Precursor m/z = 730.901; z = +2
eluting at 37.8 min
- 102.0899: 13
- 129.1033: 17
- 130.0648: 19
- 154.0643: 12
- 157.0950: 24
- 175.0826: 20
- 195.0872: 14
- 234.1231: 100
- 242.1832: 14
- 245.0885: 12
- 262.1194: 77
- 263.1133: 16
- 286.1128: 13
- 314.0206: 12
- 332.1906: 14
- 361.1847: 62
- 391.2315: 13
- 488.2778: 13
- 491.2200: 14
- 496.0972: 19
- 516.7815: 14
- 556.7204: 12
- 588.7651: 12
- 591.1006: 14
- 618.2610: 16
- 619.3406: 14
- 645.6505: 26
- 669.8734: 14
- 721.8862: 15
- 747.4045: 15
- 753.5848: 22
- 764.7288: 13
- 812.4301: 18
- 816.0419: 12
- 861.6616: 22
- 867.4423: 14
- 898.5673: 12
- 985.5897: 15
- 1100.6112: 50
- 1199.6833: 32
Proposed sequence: NFVDSPIIVDITK
Posterior probability: 90%
PTMs: none; Chemical formula: C67H109N15O21; Theoretical neutral mass: 1459.7922 Da; Backbone bonds with an ion: 4 of 12; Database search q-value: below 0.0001; Source protein: Lysosomal acid glucosylceramidase (GBA1, P04062); Location: 435-447; Organism: Homo sapiens; Neutral mass: 1459.787 Da; Order not shown by the fragments: N1-F2, P6-K13
Peak labels: 898.5673 y8+, 985.5897 y9+, 1100.6112 y10+, 1199.6833 y11+, 262.1194 b2+, 361.1847 b3+, 129.1033 y1-H2O+, 245.0885 b2-NH3+, 234.1231 a2+, 721.8862 p-H2O++

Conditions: Organism of origin: Homo sapiens. Sample conditions: strain: HepaRG; material: differentiated HepaRG cells. Enzymatic digestion was performed using trypsin. The mass spectrometer used for acquisition was 6550 iFunnel Q-TOF LC/MS.